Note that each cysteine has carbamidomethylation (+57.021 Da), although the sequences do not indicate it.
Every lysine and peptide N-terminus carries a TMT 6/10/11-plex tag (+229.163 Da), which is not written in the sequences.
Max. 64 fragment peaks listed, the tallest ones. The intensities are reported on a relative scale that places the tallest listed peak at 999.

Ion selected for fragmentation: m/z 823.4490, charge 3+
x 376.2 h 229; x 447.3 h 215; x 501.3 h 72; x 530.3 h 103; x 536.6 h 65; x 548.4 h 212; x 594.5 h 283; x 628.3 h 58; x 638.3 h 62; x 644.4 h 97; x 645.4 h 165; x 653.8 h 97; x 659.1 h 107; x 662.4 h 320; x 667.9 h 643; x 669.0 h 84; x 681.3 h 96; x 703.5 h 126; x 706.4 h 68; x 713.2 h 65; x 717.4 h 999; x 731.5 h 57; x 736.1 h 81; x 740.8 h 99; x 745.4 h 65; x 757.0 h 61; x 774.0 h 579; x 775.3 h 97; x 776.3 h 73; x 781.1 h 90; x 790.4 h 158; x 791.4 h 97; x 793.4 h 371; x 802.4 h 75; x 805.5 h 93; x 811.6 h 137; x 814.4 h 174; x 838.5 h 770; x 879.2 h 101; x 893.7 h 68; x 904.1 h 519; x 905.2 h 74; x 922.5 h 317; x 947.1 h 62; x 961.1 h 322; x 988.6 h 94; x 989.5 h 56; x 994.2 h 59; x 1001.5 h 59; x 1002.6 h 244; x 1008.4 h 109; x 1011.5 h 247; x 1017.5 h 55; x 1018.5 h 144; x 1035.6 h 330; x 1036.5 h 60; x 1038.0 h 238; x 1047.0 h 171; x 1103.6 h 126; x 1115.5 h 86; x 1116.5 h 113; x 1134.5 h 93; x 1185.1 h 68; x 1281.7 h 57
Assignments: 376.2 [y1] | 447.3 [y2] | 548.4 [y3] | 662.4 [y4] | 793.4 [y5] | 922.5 [y6] | 1035.6 [y7] | 1134.5 [y8] | 1281.7 [y9] | 1001.5 [b7] | 501.3 [b7^2+] | 594.5 [b9^2+] | 667.9 [b10^2+] | 717.4 [b11^2+] | 774.0 [b12^2+] | 838.5 [b13^2+] | 904.1 [b14^2+] | 961.1 [b15^2+] | 1011.5 [b16^2+] | 1047.0 [b17^2+] | 530.3 [y3-H2O] | 644.4 [y4-H2O] | 645.4 [y4-NH3] | 775.3 [y5-H2O] | 1017.5 [y7-H2O] | 1018.5 [y7-NH3] | 1116.5 [y8-H2O] | 745.4 [b5-H2O] | 1002.6 [b16-H2O^2+] | 1038.0 [b17-H2O^2+] | 1036.5 [y7 iso1]
Shortlist: {"LLGYSTHADFVLEMNTAK": "99%"}
Formula: C106[13C]8H180N24[15N]2O32S
Source protein: Neurolysin, mitochondrial (NLN, Q9BYT8)
Protein positions: 293-310
Taxon: Homo sapiens

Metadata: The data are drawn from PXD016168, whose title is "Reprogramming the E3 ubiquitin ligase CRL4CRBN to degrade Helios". The sample material stems from Homo sapiens. The sample: run type: fraction series; strain: Jurkat; material: cells; health: T-cell acute lymphoblastic leukemia cell line; time: 4 hours; tmt channels: vehicle (DMSO) x3, ALV1 1 µM, ALV2 1 µM; fraction: 6. Cleaved with trypsin. Tandem mass spectra were obtained on Orbitrap Fusion Lumos by means of CID fragmentation. Fragment m/z values are accurate only to about 0.5.